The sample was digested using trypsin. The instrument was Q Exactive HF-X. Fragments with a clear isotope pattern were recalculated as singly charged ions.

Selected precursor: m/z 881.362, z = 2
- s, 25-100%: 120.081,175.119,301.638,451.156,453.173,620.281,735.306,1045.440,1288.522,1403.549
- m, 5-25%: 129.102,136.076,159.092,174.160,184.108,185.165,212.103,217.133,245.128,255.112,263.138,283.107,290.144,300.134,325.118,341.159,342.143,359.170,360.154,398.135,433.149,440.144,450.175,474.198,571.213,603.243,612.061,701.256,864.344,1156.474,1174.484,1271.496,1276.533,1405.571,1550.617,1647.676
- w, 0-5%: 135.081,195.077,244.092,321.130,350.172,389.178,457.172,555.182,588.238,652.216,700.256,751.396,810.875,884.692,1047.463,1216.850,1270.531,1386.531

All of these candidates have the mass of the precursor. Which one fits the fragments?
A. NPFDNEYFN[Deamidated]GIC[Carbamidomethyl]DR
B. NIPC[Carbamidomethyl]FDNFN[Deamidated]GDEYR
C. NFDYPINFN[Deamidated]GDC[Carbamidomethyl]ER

The answer is A, NPFDNEYFN[Deamidated]GIC[Carbamidomethyl]DR.

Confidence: 0.99
Fragment annotation:
m/z 120.081: imm F
m/z 136.076: imm Y
m/z 175.119: y1
m/z 184.108: a2
m/z 195.077: b2-NH3
m/z 212.103: b2
m/z 217.133: internal-PF-CO
m/z 244.092: internal-NE
m/z 245.128: internal-PF
m/z 290.144: y2
m/z 341.159: b3-H2O
m/z 342.143: b3-NH3
m/z 359.170: b3
m/z 360.154: internal-PFD
m/z 433.149: y3-NH3
m/z 450.175: y3
m/z 457.172: b4-NH3
m/z 474.198: b4
m/z 571.213: b5-NH3
m/z 588.238: b5
m/z 603.243: internal-PFDNE
m/z 620.281: y5
m/z 700.256: b6-NH3
m/z 735.306: y6
m/z 1045.440: y8
m/z 1156.474: y9-H2O
m/z 1174.484: y9
m/z 1271.496: y10-NH3
m/z 1288.522: y10
m/z 1386.531: y11-NH3
m/z 1403.549: y11
m/z 1550.617: y12
m/z 1647.676: y13